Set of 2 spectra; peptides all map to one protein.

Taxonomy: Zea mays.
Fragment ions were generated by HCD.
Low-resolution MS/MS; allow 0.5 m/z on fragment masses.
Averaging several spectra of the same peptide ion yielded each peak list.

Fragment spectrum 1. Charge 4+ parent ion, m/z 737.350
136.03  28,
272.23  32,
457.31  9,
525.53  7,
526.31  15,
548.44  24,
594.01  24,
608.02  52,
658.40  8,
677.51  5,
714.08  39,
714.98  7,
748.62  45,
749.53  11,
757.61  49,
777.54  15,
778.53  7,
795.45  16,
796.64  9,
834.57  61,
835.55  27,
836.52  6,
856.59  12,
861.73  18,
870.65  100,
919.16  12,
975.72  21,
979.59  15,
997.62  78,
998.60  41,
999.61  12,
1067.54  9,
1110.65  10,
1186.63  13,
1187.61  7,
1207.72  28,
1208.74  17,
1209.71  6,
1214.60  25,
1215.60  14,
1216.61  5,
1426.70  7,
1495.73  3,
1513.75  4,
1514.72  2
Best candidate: ARNDNSHGTNFPDSPEPIYGTQYLPR
How sure: 0.99
Alternatives: -
Fragment assignments: y2 +PR (272.23); y4 +YL (548.44); y6 +TQ (777.54); y7 +G (834.57); y8 +Y (997.62); y9 +I (1110.65); y10 +P (1207.72); b4 (457.31); b6 +NS (658.40); b7 +H (795.45); b10 +GTN (1067.54); b11 +F (1214.60); b11^2 (608.02); b13 +PD (1426.70); b13^2 (714.08); b14 +S (1513.75); b14^2 (757.61); b16^2 +PE (870.65); b17^2 +P (919.16); b18^2 +I (975.72); y8-H2O (979.59); b14-H2O (1495.73); b14-H2O^2 (748.62); b16-H2O^2 (861.73); a11 (1186.63); imm(Y) (136.03); y6 M+1 (778.53); b7 M+1 (796.64); y7 M+1 (835.55); y8 M+1 (998.60); y10 M+1 (1208.74); b11 M+1 (1215.60); b14 M+1 (1514.72)

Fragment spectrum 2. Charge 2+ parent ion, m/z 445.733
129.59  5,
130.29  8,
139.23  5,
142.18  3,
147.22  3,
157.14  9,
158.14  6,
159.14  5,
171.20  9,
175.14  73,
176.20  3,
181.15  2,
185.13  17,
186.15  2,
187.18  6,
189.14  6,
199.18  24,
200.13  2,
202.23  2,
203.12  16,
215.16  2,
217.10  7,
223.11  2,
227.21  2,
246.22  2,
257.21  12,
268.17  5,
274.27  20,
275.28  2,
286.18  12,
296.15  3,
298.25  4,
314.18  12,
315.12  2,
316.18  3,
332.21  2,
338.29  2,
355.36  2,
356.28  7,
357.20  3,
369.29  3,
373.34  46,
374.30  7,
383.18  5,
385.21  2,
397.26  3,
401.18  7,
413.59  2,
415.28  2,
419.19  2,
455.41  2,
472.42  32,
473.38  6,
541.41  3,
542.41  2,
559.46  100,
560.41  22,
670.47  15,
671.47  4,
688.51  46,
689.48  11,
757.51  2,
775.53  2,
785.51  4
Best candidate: DSESVVVR
How sure: 0.99
Alternatives: -
Fragment assignments: y2 +VR (274.27); y3 +V (373.34); y4 +V (472.42); y5 +S (559.46); y6 +E (688.51); b2 +DS (203.12); b3 +E (332.21); b4 +S (419.19); y1-H2O (157.14); y2-NH3 (257.21); y3-H2O (355.36); y3-NH3 (356.28); y5-H2O (541.41); y6-H2O (670.47); y7-H2O (757.51); b2-H2O (185.13); b3-H2O (314.18); b4-H2O (401.18); a2 or y1 (175.14); y3 M+1 (374.30); y4 M+1 (473.38); y5 M+1 (560.41); y6 M+1 (689.48)

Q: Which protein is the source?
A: Sulfite reductase [ferredoxin], chloroplastic (SIR, O23813).

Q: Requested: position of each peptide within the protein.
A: ARNDNSHGTNFPDSPEPIYGTQYLPR (250-275), DSESVVVR (529-536).

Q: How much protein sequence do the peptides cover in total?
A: 5%, that is 34 of 635 residues.